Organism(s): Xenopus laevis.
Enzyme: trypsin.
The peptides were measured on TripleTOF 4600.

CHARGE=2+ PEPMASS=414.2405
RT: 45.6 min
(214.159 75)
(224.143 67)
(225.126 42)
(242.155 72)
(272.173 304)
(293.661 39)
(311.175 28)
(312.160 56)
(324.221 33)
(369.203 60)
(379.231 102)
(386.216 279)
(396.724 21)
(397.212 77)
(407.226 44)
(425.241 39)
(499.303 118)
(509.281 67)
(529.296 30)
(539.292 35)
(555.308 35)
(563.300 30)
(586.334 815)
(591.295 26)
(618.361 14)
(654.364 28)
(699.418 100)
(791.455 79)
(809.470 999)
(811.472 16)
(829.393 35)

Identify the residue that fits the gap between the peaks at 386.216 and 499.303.
The gap equals 113.087 and corresponds to leucine or isoleucine (L/I), which has a residue mass of 113.084.

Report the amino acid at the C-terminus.
Arginine [R].

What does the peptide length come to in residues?
It has 7 residues.

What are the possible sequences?
QLSLNPR, 0.99

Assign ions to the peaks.
214.159	a2
224.143	b2-H2O
225.126	b2-NH3
272.173	y2
311.175	b3-H2O
312.160	b3-NH3
386.216	y3
425.241	b4-NH3
499.303	y4
586.334	y5
699.418	y6

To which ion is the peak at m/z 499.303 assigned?
Peak at m/z 499.303, assigned y4: the last 4 residues (LNPR), charge 1+.

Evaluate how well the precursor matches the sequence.
The computed m/z is 414.2403; the error is therefore +0.4 ppm.